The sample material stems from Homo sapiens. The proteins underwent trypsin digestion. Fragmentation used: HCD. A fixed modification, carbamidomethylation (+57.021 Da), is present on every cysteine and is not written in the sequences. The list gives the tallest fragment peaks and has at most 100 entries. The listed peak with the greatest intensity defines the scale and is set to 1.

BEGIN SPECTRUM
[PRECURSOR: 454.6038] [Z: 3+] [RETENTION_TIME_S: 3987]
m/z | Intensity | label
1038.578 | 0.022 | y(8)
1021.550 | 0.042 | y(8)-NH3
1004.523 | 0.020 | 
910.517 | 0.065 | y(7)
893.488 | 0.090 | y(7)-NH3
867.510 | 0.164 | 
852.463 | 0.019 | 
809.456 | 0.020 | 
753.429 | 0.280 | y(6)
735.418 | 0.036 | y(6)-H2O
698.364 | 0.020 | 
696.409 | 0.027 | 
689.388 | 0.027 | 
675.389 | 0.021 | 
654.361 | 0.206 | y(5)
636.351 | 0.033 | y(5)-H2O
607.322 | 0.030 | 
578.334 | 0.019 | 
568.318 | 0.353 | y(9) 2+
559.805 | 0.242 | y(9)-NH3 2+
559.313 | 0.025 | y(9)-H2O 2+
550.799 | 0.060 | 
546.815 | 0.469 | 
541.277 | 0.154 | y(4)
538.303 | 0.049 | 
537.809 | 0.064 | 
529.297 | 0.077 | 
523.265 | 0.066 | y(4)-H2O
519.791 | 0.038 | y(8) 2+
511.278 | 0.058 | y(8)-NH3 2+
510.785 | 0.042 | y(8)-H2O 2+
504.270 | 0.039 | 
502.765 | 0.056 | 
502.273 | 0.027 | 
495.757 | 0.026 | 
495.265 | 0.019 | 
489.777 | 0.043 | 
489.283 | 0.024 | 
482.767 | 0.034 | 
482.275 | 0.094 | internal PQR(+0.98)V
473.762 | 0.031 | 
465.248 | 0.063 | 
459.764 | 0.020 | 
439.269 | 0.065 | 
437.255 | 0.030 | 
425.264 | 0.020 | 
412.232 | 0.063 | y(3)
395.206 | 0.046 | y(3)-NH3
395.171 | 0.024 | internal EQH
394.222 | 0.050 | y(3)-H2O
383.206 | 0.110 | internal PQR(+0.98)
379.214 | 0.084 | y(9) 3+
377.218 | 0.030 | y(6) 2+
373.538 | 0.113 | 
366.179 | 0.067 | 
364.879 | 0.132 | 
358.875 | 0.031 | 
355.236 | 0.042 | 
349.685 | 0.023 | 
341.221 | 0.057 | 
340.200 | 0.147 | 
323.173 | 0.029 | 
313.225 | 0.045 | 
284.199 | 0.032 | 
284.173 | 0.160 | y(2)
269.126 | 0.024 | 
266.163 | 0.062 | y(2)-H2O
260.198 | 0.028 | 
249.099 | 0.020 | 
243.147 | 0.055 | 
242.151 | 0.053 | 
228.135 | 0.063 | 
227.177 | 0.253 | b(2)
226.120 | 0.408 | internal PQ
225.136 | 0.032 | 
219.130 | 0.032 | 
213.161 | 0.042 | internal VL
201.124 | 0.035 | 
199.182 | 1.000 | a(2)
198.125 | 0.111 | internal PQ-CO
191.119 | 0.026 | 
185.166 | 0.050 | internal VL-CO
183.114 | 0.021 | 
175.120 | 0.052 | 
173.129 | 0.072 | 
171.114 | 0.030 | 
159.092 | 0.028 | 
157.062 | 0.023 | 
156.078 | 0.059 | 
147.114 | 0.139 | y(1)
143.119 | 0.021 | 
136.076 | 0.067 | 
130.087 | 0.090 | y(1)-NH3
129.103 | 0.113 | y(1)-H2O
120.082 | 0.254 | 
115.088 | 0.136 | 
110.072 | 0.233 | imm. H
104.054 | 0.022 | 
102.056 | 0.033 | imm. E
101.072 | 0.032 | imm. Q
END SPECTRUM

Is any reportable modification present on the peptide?
Yes. To be listed: citrullination on R5.

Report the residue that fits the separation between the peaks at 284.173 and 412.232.
The gap is 128.059, which matches glutamine (Q), residue mass 128.059.

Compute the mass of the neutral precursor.
It is 1360.790 Da, since (m/z − 1.00728) × 3 gives that value.

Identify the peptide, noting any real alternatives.
LLPQR(+0.98)VLEQHK
How sure: 90%
Alternative assignments: LLPQ(+0.98)RVLEQHK [5%]